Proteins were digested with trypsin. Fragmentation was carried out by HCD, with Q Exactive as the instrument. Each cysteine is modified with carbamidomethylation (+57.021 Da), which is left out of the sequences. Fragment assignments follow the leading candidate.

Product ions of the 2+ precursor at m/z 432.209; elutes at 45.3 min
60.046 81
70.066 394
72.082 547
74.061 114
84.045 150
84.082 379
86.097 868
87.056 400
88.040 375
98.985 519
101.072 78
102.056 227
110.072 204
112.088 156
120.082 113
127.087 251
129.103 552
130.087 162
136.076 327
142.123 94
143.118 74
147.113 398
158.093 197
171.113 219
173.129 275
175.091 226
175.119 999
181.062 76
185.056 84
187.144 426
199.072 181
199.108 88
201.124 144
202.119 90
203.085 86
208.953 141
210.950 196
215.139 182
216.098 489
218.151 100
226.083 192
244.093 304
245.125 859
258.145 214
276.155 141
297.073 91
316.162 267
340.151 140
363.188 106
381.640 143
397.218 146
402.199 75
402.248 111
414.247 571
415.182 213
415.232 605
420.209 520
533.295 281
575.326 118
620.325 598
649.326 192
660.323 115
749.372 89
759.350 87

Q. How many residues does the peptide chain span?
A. A total of 8 residues.

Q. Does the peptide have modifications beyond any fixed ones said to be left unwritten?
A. No modifications to list.

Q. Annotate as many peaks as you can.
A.
y1: 147.113
y2: 276.155
y3: 363.188
y4: 420.209
y5: 533.295
y6: 620.325
y7: 749.372
b2: 244.093
y1-H2O: 129.103
y1-NH3: 130.087
y2-H2O: 258.145
y4-H2O: 402.199
b2-H2O: 226.083
a1: 87.056
a2: 216.098
S immonium: 60.046
E-H2O immonium: 84.045
K-NH3 immonium: 84.082
L/I immonium: 86.097
E immonium: 102.056

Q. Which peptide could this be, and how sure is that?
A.
1. NESLGSEK - near certain

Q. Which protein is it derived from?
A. Oxysterol-binding protein homolog 4 (KES1, P35844), residues 101 to 108.

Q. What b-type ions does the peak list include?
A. b2.

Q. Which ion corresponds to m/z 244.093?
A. It is b2 at m/z 244.093: the first 2 residues (NE), charge 1+.

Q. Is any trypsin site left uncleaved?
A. None present.